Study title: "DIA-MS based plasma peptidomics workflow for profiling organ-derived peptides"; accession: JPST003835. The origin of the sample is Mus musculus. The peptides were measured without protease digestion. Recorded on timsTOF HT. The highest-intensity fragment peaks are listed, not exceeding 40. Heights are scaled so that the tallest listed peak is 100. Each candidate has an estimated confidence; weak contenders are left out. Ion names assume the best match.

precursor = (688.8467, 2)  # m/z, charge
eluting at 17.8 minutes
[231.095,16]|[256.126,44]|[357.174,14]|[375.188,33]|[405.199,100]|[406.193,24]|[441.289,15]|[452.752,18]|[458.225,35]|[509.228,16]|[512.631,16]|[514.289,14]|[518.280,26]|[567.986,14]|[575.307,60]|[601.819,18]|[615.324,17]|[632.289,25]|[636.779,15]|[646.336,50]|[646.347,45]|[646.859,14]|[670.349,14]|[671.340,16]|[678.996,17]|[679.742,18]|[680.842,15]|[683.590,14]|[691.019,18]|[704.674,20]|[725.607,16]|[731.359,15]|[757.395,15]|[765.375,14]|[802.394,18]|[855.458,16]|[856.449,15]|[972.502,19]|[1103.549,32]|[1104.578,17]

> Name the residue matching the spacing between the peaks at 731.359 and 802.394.
Here the gap is 71.035, a match for alanine (A) with its residue mass of 71.037.

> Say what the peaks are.
405.199 -> y(3), 518.280 -> y(4), 575.307 -> y(5), 646.336 -> y(6), 601.819 -> y(11)++, 375.188 -> b(4), 632.289 -> b(6), 731.359 -> b(7), 802.394 -> b(8), 972.502 -> b(10), 615.324 -> b(12)++, 855.458 -> y(8)-H2O, 856.449 -> y(8)-NH3, 357.174 -> b(4)-H2O, 458.225 -> int(VTEQ)

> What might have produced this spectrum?
- SSVTEQVAGLKEE: 99%

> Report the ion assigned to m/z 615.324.
For m/z 615.324, the assignment is b(12)++: the first 12 residues (SSVTEQVAGLKE), charge 2+.

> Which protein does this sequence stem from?
Potassium channel subfamily K member 1 (Kcnk1, O08581), residues 302 to 314.

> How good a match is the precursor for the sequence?
The m/z calculates to 688.8488, so the error is -3.1 ppm.

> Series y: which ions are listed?
y3, y4, y5, y6 and y11.